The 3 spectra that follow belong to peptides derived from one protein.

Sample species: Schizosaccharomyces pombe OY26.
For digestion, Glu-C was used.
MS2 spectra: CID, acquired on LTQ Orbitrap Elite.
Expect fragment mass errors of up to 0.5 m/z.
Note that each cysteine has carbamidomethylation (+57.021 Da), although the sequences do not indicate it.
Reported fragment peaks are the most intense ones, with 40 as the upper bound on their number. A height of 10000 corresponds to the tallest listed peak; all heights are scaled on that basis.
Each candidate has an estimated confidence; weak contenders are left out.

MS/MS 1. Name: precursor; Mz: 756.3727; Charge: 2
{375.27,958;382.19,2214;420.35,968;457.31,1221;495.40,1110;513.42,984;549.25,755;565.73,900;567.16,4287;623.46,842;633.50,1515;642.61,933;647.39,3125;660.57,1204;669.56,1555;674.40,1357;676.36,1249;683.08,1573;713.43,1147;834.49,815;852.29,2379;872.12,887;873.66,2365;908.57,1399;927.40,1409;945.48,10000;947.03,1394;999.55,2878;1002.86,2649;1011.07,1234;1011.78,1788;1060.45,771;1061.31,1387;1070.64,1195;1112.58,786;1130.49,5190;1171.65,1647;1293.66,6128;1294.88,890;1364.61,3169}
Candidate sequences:
  VGALTAFDGIGGAYAE (confident)
Matched peaks: 382.19 [y(3)] | 567.16 [y(6)] | 852.29 [y(9)] | 999.55 [y(10)] | 1070.64 [y(11)] | 1171.65 [y(12)] | 513.42 [b(6)] | 660.57 [b(7)] | 945.48 [b(10)] | 1130.49 [b(13)] | 1293.66 [b(14)] | 1364.61 [b(15)] | 549.25 [y(6)-H2O] | 495.40 [b(6)-H2O] | 927.40 [b(10)-H2O] | 1112.58 [b(13)-H2O]

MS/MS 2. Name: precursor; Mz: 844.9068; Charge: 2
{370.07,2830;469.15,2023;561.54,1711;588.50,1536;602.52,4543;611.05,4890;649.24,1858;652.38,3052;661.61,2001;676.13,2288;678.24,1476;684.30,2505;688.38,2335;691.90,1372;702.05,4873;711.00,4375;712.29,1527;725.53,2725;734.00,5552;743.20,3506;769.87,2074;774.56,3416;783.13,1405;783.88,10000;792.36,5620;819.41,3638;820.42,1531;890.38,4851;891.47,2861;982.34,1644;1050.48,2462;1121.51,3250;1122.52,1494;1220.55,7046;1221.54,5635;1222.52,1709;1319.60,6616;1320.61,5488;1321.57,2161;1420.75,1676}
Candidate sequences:
  GYARSNGIACAVVTYS (confident)
Matched peaks: 370.07 [y(3)] | 469.15 [y(4)] | 649.24 [b(6)] | 819.41 [b(8)] | 890.38 [b(9)] | 1050.48 [b(10)] | 1121.51 [b(11)] | 1220.55 [b(12)] | 611.05 [b(12) 2+] | 1319.60 [b(13)] | 1420.75 [b(14)] | 711.00 [b(14) 2+] | 792.36 [b(15) 2+] | 688.38 [b(7)-H2O] | 678.24 [a(7)] | 820.42 [b(8) 13C] | 891.47 [b(9) 13C] | 1122.52 [b(11) 13C] | 1221.54 [b(12) 13C] | 1320.61 [b(13) 13C]

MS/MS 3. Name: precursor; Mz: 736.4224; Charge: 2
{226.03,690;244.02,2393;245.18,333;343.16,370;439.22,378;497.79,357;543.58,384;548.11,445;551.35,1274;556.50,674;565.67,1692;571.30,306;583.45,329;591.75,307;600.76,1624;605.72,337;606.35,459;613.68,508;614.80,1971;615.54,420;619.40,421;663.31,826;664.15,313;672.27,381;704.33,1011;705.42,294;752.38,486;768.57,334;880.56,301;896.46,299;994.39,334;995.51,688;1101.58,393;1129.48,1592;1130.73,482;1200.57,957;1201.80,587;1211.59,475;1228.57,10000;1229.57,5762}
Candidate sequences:
  AYNKARPQTVVPK (confident)
Matched peaks: 244.02 [y(2)] | 343.16 [y(3)] | 995.51 [y(9)] | 619.40 [y(11) 2+] | 548.11 [b(5)] | 704.33 [b(6)] | 1129.48 [b(10)] | 565.67 [b(10) 2+] | 1228.57 [b(11)] | 614.80 [b(11) 2+] | 663.31 [b(12) 2+] | 226.03 [y(2)-H2O] | 1211.59 [b(11)-NH3] | 1101.58 [a(10)] | 1200.57 [a(11)] | 705.42 [b(6) 13C] | 1229.57 [b(11) 13C]

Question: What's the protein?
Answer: Probable pyruvate decarboxylase Pdc101 (pdc101, Q92345).

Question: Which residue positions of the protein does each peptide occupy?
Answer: GYARSNGIACAVVTYS (65-80), VGALTAFDGIGGAYAE (81-96), AYNKARPQTVVPK (351-363).

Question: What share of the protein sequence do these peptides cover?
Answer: covered=45; length=569 residues; coverage=8%